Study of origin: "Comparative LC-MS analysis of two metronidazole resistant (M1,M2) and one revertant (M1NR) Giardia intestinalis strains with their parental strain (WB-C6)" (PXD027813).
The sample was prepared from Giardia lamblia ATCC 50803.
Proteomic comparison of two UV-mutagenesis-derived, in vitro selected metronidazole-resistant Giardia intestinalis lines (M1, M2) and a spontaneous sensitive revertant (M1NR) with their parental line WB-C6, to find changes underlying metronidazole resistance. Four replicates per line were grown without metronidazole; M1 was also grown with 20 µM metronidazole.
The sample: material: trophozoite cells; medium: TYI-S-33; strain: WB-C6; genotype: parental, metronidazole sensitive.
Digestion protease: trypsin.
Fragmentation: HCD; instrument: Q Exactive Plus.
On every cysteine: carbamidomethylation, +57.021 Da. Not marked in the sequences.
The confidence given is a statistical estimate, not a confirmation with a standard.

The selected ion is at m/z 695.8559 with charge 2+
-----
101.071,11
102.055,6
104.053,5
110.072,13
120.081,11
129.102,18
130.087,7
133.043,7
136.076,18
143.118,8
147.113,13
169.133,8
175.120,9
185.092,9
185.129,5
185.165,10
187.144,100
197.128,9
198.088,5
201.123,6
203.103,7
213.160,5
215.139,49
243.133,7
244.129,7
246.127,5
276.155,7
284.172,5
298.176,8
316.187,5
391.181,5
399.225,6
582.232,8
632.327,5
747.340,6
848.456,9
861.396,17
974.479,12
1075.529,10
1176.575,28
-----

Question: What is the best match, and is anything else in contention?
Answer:
- TITTLNDQLDEK | very strong, 99%

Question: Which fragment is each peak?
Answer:
mz,ion
101.071,immonium Q
102.055,immonium E
129.102,y1-H2O
130.087,y1-NH3
147.113,y1
185.092,internal-TT-H2O
187.144,a2
197.128,b2-H2O
203.103,internal-TT
215.139,b2
276.155,y2
298.176,b3-H2O
316.187,b3
391.181,y3
399.225,b4-H2O
632.327,y5
861.396,y7
974.479,y8
1075.529,y9
1176.575,y10

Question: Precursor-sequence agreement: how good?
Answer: The error is -1.1 ppm, given a calculated m/z of 695.8566.

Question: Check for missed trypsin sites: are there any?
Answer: None present.

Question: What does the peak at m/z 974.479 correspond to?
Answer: Assignment for m/z 974.479: y8, i.e. the last 8 residues (LNDQLDEK), charge 1+.